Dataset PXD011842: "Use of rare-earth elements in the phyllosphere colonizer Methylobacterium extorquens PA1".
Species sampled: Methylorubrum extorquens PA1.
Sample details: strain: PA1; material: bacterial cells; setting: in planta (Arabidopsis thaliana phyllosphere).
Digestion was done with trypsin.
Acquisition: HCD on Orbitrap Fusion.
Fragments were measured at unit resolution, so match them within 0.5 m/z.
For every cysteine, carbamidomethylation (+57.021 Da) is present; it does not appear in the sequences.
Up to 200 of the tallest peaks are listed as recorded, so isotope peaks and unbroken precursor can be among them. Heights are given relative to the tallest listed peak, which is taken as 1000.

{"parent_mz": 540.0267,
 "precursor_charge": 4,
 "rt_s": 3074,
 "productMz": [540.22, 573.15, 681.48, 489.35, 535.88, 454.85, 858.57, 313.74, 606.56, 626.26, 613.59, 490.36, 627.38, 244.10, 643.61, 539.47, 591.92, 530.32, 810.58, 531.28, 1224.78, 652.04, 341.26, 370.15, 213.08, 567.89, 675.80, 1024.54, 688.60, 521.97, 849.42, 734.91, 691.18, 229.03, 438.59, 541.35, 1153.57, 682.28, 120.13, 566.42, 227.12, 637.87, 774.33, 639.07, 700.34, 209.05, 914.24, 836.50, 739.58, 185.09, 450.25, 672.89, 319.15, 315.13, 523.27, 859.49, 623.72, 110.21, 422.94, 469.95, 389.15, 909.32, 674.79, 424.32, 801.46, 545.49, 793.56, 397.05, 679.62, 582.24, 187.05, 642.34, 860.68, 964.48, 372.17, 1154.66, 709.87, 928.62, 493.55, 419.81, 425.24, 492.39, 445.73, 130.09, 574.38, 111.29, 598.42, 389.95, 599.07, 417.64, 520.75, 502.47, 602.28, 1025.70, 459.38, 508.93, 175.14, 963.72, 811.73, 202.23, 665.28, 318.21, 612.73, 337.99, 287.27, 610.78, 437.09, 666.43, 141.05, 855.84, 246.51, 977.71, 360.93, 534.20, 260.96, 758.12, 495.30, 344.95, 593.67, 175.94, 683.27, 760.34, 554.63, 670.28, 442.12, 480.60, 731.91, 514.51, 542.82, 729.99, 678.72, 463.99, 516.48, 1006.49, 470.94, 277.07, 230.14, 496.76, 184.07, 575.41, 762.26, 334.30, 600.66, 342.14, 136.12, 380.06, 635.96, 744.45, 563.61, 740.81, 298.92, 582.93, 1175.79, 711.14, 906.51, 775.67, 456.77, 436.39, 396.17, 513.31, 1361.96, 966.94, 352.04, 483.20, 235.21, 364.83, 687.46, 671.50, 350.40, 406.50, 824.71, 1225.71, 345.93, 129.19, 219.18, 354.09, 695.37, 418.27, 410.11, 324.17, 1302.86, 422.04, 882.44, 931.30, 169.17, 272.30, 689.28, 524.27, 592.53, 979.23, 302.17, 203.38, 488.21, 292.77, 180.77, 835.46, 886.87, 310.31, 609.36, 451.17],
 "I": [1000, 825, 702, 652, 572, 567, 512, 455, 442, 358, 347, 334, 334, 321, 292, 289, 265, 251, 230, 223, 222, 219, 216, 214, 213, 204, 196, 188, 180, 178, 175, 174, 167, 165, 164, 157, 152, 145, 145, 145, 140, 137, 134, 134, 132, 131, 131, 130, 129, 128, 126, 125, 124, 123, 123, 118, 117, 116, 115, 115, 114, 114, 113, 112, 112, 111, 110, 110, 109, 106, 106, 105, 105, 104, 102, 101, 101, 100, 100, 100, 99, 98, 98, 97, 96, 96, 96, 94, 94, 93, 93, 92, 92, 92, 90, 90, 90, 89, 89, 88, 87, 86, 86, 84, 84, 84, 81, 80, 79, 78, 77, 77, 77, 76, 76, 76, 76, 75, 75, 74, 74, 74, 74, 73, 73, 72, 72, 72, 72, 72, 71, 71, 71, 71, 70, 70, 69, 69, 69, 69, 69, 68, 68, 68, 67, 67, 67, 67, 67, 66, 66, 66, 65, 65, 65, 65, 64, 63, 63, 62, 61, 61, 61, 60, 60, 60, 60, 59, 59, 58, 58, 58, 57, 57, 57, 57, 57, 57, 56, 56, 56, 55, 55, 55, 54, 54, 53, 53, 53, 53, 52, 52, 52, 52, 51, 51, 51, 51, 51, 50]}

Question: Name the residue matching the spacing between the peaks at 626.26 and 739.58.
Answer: Delta = 113.32; match: leucine or isoleucine (L/I) (residue mass 113.08).

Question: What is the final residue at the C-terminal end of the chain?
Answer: The residue is arginine (R).

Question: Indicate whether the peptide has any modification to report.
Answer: Modifications to report: none.

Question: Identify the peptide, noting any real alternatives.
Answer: PDQTPASVHAETLALHAGWR
Match probability: 99%

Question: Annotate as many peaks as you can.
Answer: 110.21 immonium H | 175.14 y1 | 313.74 y5(2+) | 341.26 b3 | 418.27 y3 | 424.32 b4-H2O | 454.85 y12(3+) | 489.35 y4 | 535.88 parent-H2O(4+) | 606.56 y17(3+) | 626.26 y5 | 681.48 y12(2+) | 739.58 y6 | 810.58 y7 | 811.73 y7+i | 858.57 y16(2+) | 909.32 y17(2+) | 1224.78 y11 | 1225.71 y11+i | 1361.96 y12

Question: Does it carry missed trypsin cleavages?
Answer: Count: 0.

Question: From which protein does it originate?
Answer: O-acetylhomoserine/O-acetylserine sulfhydrylase (Mchl_3654, B7KWB7), residues 2 to 21.